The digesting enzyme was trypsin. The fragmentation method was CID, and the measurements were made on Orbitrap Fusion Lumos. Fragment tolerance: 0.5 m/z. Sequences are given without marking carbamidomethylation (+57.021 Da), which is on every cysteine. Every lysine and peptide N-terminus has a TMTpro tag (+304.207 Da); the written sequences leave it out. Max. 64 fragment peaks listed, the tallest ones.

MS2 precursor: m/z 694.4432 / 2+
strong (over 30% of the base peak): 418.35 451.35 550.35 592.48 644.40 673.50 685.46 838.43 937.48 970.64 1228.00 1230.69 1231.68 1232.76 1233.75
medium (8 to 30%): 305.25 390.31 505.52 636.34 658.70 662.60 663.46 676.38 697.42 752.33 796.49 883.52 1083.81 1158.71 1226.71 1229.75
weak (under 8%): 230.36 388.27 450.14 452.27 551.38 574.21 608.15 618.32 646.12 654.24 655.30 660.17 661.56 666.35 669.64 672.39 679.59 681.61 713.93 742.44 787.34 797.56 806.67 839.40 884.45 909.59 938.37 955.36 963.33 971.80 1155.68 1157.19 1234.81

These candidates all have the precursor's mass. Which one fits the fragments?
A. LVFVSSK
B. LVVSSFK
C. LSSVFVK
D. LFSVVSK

C, that is, LSSVFVK. Counting the matched b and y ions gives 4 for A, 5 for B, 11 for C and 4 for D.

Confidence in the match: 99%
What each peak is:
970.64 → y6
451.35 → y1
418.35 → b1
937.48 → b6
673.50 → b4-H2O
685.46 → precursor-H2O++
838.43 → b5
550.35 → y2
592.48 → b3
883.52 → y5
505.52 → b2
390.31 → a1
663.46 → a4
697.42 → y3
796.49 → y4
452.27 → y1 isotope
938.37 → b6 isotope
971.80 → y6 isotope
839.40 → b5 isotope
679.59 → y3-H2O
909.59 → a6
884.45 → y5 isotope
551.38 → y2 isotope
797.56 → y4 isotope